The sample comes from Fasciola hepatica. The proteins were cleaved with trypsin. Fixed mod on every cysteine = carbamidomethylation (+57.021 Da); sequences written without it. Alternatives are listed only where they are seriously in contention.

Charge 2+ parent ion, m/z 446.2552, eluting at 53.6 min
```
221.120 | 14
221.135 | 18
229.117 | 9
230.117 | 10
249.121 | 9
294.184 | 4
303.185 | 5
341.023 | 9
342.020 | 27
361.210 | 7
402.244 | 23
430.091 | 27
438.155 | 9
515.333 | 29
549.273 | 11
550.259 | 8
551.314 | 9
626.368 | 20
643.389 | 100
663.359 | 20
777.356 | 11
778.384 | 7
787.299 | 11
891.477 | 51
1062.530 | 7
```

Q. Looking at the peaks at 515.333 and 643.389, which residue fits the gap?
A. Between the peaks lies a gap of 128.056, matching glutamine (Q), for which the residue mass is 128.059.

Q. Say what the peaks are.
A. {"y3+": 402.244, "y4+": 515.333, "y5+": 643.389, "b2+": 249.121, "y5-NH3+": 626.368}

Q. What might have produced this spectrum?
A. TFQLVQR
Assignment confidence: probable